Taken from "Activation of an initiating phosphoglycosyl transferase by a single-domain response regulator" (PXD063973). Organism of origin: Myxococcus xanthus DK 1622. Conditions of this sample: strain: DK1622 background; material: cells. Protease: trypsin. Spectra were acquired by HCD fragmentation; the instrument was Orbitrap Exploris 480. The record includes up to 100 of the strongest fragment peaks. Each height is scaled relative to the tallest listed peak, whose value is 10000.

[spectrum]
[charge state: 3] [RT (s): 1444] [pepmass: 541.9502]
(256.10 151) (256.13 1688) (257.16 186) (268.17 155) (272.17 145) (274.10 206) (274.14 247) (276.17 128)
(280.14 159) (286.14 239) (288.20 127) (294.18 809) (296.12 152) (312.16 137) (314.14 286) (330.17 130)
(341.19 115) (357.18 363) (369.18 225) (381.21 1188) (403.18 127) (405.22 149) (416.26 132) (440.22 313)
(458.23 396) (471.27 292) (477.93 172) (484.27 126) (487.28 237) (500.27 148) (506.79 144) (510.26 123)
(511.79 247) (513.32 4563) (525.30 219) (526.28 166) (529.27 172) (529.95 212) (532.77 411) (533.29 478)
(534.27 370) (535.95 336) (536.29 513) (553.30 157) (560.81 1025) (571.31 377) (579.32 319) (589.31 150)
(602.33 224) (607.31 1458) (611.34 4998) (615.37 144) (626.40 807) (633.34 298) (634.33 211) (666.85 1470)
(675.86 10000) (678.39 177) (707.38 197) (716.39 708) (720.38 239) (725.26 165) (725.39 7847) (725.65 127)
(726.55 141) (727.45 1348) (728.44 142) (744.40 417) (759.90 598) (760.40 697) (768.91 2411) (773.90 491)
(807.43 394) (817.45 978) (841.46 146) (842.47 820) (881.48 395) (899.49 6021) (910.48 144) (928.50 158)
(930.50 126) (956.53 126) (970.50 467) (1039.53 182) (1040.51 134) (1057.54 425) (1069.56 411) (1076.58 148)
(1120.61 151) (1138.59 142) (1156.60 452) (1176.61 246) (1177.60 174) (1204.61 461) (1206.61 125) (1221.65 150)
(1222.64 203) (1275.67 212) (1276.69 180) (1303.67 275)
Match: SSVETFRPLPESFK
Confidence: 99%
Calculated monoisotopic mass: 1622.8304 Da; Error: -1.0 ppm; Matched intensity: 58%; Backbone bonds with an ion: 11 of 13; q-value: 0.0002; Protein match: Myo-inositol-1-phosphate synthase (MXAN_0452, Q1DF51); Protein positions: 169-182; Order not fixed by the main ion series: P8-L9, F13-K14
Fragment matches: 256.13 [b3-18]; 274.14 [b3]; 276.17 [y2-18]; 294.18 [y2]; 296.12 [int(PES-18)]; 312.16 [int(VET-18)]; 314.14 [int(PES)]; 330.17 [int(VET)]; 381.21 [y3]; 403.18 [b4]; 405.22 [int(TFR)]; 487.28 [y8^2]; 500.27 [b9-18^2]; 510.26 [y4]; 534.27 [int(ETFR)]; 535.95 [parent-18^3]; 536.29 [parent-18^3 M+1]; 560.81 [y9^2]; 602.33 [y10-18^2]; 607.31 [y5]; 611.34 [y10^2]; 666.85 [y11-18^2]; 675.86 [y11^2]; 716.39 [y12-18^2]; 725.39 [y12^2]; 759.90 [y13-18^2]; 760.40 [y13-18^2 M+1]; 768.91 [y13^2]; 817.45 [y7]; 956.53 [y8-17]; 1120.61 [y9]